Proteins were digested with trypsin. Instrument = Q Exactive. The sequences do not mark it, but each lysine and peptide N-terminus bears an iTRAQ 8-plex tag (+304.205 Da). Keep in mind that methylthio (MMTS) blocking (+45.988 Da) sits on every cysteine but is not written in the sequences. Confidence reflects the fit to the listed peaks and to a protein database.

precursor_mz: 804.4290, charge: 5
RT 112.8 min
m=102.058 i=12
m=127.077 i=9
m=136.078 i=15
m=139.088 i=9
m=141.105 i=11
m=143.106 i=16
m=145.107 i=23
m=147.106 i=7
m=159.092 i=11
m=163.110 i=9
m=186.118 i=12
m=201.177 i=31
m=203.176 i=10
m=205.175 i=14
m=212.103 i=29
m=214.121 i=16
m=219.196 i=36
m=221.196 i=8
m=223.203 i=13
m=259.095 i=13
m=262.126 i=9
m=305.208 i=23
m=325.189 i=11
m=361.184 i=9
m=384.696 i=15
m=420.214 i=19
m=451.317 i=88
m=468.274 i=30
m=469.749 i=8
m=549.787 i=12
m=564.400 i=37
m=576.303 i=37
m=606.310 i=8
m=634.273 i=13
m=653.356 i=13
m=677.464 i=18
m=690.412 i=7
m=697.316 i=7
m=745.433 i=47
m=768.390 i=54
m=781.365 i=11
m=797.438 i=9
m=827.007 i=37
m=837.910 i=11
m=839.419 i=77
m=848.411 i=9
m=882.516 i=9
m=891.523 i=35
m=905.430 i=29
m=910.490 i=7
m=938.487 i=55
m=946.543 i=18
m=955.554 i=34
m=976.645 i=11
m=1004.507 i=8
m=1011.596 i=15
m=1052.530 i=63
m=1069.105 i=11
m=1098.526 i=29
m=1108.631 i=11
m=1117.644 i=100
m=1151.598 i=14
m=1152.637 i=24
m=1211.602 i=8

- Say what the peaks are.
  136.08 immonium Y, 212.10 int(PN), 325.19 int(PNI), 451.32 y1, 468.27 b1, 564.40 y2, 653.36 b3, 697.32 int(PNIQEN(+0.98)), 745.43 y14+++, 827.01 y9++, 839.42 b5, 882.52 y10-H2O++, 891.52 y10++, 910.49 a6, 938.49 b6, 946.54 y11-H2O++, 955.55 y11++, 1052.53 b7, 1108.63 y14-H2O++, 1117.64 y14++, 1151.60 b8

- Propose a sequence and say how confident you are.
  YGQDAVNVGDEGGFAPNIQEN(+0.98)KEGLELLK
How sure: fairly high

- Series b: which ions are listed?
  b1, b3, b5, b6, b7 and b8.

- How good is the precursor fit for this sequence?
  The calculated m/z comes out at 804.4293, for an error of -0.3 ppm.

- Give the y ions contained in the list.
  y1, y2, y9, y10, y11 and y14.

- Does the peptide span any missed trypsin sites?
  Yes, 1: after K22.